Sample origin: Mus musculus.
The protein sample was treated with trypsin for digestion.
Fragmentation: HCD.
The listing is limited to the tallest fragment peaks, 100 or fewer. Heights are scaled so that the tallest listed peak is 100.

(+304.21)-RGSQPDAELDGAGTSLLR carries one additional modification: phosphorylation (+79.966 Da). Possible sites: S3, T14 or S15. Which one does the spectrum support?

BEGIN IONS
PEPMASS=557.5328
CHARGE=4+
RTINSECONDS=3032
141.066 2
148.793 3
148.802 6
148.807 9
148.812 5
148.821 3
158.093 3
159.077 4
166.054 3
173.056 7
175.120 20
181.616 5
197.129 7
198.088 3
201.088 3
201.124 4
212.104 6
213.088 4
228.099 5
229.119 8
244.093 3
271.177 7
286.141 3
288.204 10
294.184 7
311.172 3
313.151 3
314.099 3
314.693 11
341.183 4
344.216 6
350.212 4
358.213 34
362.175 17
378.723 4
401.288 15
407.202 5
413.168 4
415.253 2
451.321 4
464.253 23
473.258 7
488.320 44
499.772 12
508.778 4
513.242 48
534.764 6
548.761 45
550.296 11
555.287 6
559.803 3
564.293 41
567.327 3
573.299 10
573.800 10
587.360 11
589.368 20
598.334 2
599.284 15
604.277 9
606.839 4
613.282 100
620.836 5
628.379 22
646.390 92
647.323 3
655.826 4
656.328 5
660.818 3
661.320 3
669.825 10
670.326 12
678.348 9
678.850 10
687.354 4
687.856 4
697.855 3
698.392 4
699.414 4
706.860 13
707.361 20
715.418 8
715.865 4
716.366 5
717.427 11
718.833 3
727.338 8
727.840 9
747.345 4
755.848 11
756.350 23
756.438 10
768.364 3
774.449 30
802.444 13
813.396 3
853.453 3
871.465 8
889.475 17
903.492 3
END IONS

Ion evidence (b6(2+) at 513.242, b8(2+) at 613.282 and y6 at 646.390) fits S3, not T14. Modification at S3 explains b6(2+) at 513.242, b8(2+) at 613.282 and y6 at 646.390; modification at S15 does not. Modified at S3: (+304.21)-RGS(+79.97)QPDAELDGAGTSLLR.

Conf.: 0.99
Assigned peaks: b8(2+) at 613.282, y6 at 646.390, b6(2+) at 513.242, b7(2+) at 548.761, y4 at 488.320, b8-H3PO4(2+) at 564.293, b4-H3PO4(2+) at 358.213, y8 at 774.449, b6-H3PO4(2+) at 464.253, y6-H2O at 628.379, y1 at 175.120, y5 at 589.368, b11-H3PO4(2+) isotope at 707.361, y9 at 889.475, y3 at 401.288, b11-H3PO4(2+) at 706.860, b7-H3PO4(2+) at 499.772, b9(2+) isotope at 670.326, b11(2+) at 755.848, b3-H3PO4 at 587.360, y7 at 717.427, y6-H2O(2+) at 314.693, b10-H3PO4(2+) isotope at 678.850, y2 at 288.204, y8-H2O at 756.438, b9(2+) at 669.825, b10-H3PO4(2+) at 678.348, b8-H2O(2+) at 604.277, b10(2+) isotope at 727.840, b10(2+) at 727.338, y9-H2O at 871.465, internal LD at 229.119, b4-H3PO4 at 715.418, internal DG at 173.056, b3-H3PO4(2+) at 294.184, y2-NH3 at 271.177, b9-H3PO4(2+) at 620.836, b4(2+) at 407.202, internal PDAE at 413.168, y7-H2O at 699.414, y7-H2O(2+) at 350.212, internal SL at 201.124, internal PD at 213.088, y8-H2O(2+) at 378.723, internal GT at 159.077, b9-H2O(2+) isotope at 661.320, b4 at 813.396, y1-NH3 at 158.093, b9-H2O(2+) at 660.818, internal AE at 201.088, internal LDG at 286.141, internal DGA at 244.093, internal TSLL at 415.253, internal GT-H2O at 141.066